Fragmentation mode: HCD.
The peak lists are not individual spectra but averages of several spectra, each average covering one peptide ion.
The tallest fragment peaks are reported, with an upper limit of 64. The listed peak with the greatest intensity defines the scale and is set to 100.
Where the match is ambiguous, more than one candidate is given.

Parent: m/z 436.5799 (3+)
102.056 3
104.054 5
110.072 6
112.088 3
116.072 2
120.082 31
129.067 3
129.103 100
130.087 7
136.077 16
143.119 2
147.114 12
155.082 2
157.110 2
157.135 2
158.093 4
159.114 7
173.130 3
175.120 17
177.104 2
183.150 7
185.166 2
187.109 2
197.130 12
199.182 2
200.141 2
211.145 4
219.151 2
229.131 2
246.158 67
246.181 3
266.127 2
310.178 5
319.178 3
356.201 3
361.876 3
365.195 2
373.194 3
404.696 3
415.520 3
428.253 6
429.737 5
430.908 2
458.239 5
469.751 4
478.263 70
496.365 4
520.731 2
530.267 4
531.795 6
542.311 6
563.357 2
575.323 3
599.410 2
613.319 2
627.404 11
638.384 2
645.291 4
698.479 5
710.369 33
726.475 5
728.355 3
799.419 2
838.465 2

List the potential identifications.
{"Q[Gln->pyro-Glu]IKPLMRPDAR": 0.99}

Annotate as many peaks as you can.
* 104.05 = imm. M
* 112.09 = imm. R-17
* 157.11 = y1-18
* 158.09 = y1-17
* 175.12 = y1
* 197.13 = a2
* 229.13 = y2-17
* 246.16 = y2
* 319.18 = y8^3
* 361.88 = y9^3
* 373.19 = y6^2
* 429.74 = y7^2
* 430.91 = p-17^3
* 458.24 = y4
* 469.75 = y8-17^2
* 478.26 = y8^2
* 531.80 = b9^2
* 542.31 = y9^2
* 563.36 = b5
* 710.37 = int PLMRPD
* 728.36 = y6-17